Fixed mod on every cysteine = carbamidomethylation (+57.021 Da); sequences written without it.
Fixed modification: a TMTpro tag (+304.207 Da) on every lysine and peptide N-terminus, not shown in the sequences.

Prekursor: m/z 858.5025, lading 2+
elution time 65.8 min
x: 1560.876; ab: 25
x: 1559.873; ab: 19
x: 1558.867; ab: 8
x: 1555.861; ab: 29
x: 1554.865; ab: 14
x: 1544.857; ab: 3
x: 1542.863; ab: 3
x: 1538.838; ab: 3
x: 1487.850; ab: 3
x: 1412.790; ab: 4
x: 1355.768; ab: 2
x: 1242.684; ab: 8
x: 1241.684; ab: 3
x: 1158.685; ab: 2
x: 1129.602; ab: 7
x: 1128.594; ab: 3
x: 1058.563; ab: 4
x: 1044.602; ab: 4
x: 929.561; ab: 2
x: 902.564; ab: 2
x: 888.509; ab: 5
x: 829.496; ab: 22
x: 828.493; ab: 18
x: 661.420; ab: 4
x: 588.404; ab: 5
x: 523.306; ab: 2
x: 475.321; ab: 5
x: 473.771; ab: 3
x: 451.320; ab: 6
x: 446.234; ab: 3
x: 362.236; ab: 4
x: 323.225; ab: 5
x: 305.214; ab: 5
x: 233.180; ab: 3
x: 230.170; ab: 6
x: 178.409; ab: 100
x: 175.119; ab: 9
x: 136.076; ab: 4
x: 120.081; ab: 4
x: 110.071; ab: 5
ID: GILANDGVLLAAER (confidence 99%)
Modified residues: only the fixed ones
Elemental formula: C69[13C]7H131N19[15N]2O23
Cleavages seen: 7 of 13
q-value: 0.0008
Source protein: Proteasome subunit alpha type-4 (PSMA4, P25789)
Residues: 36-49
Taxon: Homo sapiens
Precursor neutral mass: 1714.990 Da
Specificity: one end was not made by the enzyme
Residues whose order the peaks leave open: A4-D6, G7-V8, A11-E13
Explained peaks: y1+ at 175.119; whole tag at 305.214; b1+ at 362.236; y4+ at 446.234; b2+ at 475.321; b3+ at 588.404; y8+ at 828.493; b6+ at 888.509; b8+ at 1044.602; y11+ at 1128.594; y12+ at 1241.684

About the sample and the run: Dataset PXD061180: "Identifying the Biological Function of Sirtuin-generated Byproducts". The specimen is from Homo sapiens. Proteolysis was carried out with trypsin. Peptides were fragmented with HCD and the spectra were recorded on Orbitrap Fusion Lumos.